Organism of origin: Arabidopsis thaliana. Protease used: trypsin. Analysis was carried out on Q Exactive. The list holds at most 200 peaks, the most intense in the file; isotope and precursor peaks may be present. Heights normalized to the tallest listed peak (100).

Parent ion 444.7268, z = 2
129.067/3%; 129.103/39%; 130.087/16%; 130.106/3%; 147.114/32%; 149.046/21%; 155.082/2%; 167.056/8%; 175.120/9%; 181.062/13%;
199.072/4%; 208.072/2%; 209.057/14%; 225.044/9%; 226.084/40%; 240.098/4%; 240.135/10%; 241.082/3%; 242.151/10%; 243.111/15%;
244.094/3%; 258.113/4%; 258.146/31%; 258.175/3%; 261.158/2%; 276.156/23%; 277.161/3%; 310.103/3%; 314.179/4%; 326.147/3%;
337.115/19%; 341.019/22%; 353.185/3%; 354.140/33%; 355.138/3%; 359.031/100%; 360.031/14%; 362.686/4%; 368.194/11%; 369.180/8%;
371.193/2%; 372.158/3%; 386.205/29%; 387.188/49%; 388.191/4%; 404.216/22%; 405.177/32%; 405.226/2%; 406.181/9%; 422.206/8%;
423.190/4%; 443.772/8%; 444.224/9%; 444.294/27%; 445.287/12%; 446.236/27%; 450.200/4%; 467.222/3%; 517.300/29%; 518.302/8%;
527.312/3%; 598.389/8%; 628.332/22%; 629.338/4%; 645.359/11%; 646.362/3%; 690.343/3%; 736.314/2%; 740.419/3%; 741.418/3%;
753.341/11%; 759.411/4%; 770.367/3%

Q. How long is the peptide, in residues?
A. It contains 7 residues.

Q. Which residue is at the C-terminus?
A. Lysine, symbol K.

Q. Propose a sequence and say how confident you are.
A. ENQLQEK [0.99]

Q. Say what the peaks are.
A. [(129.103, "y(1)-H2O"), (130.087, "y(1)-NH3"), (130.106, "y(1)-H2O M+1"), (147.114, "y(1)"), (226.084, "b(2)-H2O"), (242.151, "internal QL"), (243.111, "internal NQ"), (244.094, "b(2)"), (258.146, "y(2)-H2O"), (276.156, "y(2)"), (277.161, "y(2) M+1"), (314.179, "y(5)-H2O++"), (353.185, "internal LQE-H2O"), (354.140, "b(3)-H2O"), (371.193, "internal LQE"), (372.158, "b(3)"), (386.205, "y(3)-H2O"), (387.188, "y(3)-NH3"), (388.191, "y(3)-NH3 M+1"), (404.216, "y(3)"), (467.222, "b(4)-H2O"), (517.300, "y(4)"), (518.302, "y(4) M+1"), (628.332, "y(5)-NH3"), (629.338, "y(5)-NH3 M+1"), (645.359, "y(5)"), (646.362, "y(5) M+1"), (759.411, "y(6)")]

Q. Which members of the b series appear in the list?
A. b2 and b3.

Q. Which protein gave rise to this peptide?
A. 3-oxo-Delta(4,5)-steroid 5-beta-reductase (VEP1, Q9STX2), residues 326 to 332 (other genes whose proteins hold it: 2).

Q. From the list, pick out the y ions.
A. y1, y2, y3, y4, y5 and y6.

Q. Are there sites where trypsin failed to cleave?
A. Zero missed sites.